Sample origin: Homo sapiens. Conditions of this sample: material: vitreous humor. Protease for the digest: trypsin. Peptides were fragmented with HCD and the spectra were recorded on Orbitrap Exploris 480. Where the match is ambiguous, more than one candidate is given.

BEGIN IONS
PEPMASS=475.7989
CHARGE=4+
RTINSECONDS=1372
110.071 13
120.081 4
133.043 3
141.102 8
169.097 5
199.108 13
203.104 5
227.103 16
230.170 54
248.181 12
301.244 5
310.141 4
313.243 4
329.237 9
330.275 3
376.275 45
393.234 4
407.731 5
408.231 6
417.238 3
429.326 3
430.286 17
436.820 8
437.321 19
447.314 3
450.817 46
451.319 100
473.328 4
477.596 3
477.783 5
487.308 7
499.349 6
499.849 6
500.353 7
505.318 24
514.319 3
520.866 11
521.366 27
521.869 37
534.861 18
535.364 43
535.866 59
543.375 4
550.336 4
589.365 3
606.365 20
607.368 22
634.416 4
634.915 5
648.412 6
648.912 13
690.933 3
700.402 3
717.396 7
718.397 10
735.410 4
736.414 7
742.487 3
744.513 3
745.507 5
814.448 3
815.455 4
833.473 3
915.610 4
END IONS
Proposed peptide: (tmt)-VTIK(tmt)PAPETEK(tmt) (confident)
Calculated mass: 1899.1649 Da
Protein: Complement C3 (C3, P01024)
Position in protein: 1365-1375
Precursor neutral mass: 1899.166 Da
Stretches of unproven order: none
What each peak is: y1 376.275 | y2 505.318 | y3 606.365 | y4 735.410 | b1 329.237 | b2 430.286 | b3 543.375 | b4++ 450.817 | b5++ 499.349 | b6++ 534.861 | y2-H2O 487.308 | y4-H2O 717.396 | y5-H2O 814.448 | y5-H2O++ 407.731 | a1 301.244 | cleaved tag 230.170 | b5++ isotope 499.849 | b5++ 2nd isotope 500.353